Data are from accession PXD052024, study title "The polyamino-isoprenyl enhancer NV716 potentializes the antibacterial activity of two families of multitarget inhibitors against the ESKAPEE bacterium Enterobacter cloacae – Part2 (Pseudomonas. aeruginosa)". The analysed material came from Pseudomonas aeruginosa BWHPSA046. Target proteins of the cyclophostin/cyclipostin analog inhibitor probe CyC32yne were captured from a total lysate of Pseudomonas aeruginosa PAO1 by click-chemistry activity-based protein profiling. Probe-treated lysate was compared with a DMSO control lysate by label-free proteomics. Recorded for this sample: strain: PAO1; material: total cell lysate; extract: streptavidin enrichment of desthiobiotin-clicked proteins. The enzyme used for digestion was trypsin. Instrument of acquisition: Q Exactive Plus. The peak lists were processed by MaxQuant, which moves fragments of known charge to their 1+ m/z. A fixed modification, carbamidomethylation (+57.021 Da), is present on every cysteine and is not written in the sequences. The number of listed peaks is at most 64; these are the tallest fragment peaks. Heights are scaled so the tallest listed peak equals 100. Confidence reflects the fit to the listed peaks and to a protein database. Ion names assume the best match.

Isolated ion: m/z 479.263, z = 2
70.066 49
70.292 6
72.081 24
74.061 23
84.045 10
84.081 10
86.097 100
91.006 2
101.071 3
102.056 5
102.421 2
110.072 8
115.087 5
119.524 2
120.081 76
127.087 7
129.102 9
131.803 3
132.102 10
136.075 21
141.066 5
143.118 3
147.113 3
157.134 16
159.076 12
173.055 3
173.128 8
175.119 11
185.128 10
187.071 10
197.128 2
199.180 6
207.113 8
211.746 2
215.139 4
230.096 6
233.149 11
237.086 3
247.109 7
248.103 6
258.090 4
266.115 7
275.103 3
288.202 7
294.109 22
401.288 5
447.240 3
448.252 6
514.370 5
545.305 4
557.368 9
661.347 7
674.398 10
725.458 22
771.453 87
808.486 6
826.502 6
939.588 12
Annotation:
175.119 → y1
288.202 → y2
401.288 → y3
514.370 → y4
674.398 → y5
771.453 → y6
187.071 → b2
266.115 → b3-H2O
159.076 → a2
230.096 → internal PC-CO
258.090 → internal PC
70.066 → imm P
84.045 → imm E-H2O
86.097 → imm L/I
102.056 → imm E
Possible identities:
1. GEPCLLIR: confident
Mods: only the fixed ones; Intensity explained: 45%; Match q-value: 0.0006; Protein's organism: Pseudomonas aeruginosa